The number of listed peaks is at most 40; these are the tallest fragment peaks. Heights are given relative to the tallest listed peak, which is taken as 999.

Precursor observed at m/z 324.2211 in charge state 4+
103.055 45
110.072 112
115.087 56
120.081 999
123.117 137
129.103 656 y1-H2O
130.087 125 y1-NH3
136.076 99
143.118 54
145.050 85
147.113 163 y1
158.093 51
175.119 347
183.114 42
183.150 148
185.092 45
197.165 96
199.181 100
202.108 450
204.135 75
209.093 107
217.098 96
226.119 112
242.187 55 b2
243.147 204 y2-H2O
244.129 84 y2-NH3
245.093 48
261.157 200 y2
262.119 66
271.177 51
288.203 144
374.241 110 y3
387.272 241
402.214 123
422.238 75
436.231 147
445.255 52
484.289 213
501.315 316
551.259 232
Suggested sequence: KILKPIAGVLNK, probability 0.90
Formula: C61H112N16O14; Calculated monoisotopic mass: 1292.8544 Da; Explained intensity: 24%; Bonds covered: 4 of 11; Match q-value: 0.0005; Protein: NADH-ubiquinone oxidoreductase 40 kDa subunit, mitochondrial (nuo40, P25284); Precursor neutral mass: 1292.855 Da; Residues whose order the peaks leave open: K1-I2, L3-V9

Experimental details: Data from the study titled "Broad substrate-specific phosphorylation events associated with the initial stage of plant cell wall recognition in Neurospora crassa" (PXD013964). The sample under study is from Neurospora crassa. Digestion enzyme: trypsin. Measurements were performed with Q Exactive as the instrument.